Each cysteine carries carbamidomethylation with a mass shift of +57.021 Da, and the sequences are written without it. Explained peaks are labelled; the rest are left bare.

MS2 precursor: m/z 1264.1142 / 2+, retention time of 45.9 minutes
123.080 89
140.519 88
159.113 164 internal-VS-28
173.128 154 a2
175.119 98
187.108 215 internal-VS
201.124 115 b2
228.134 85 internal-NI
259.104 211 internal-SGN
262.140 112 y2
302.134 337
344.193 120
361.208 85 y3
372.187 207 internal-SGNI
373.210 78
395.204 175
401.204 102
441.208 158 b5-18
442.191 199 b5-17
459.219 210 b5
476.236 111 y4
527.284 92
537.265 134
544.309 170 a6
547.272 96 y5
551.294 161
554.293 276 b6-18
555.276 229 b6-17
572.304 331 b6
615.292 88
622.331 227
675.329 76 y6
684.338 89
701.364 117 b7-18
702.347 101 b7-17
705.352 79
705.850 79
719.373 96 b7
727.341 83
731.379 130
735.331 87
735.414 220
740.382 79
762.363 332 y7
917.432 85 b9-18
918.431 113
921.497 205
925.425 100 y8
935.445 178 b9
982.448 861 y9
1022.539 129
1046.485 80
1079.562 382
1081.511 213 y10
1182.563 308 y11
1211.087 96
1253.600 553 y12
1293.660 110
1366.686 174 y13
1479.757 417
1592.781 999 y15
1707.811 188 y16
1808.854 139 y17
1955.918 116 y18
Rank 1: TVSGNIFTDPEIATVGYSQADVDK, probability 0.99
Modified residues: none
Formula: C110H171N27O41
Monoisotopic mass: 2526.2126 Da
Mass error: +0.5 ppm
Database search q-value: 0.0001
Measured neutral mass: 2526.214 Da

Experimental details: The digest was prepared with trypsin. The instrument in this experiment was Orbitrap Exploris 480; ions were fragmented by HCD.